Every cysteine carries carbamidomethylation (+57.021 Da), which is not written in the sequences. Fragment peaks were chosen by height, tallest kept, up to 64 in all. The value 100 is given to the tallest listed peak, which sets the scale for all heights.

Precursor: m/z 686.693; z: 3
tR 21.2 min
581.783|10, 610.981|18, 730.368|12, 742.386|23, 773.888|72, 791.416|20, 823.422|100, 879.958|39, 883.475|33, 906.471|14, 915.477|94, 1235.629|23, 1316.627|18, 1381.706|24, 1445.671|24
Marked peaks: y12 1235.629; y14 2+ +SH 730.368; y15 2+ +S 773.888; y17 2+ +LV 879.958; y18 2+ +A 915.477; b8 823.422; y18-CH4SO 2+ 883.475; y18-H2O 2+ 906.471
Likeliest peptide: DIALVSSHSAVM(ox)DKSTVGPK
Estimated probability: 0.90
Formula: C87H148N24O31S

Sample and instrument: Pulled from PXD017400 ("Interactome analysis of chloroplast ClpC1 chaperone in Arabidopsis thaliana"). The biological source of the sample is Arabidopsis thaliana. Recorded for this sample: material: rosette leaf, StrepTactin affinity eluate. Enzyme used for proteolysis: trypsin. Instrument = Q Exactive.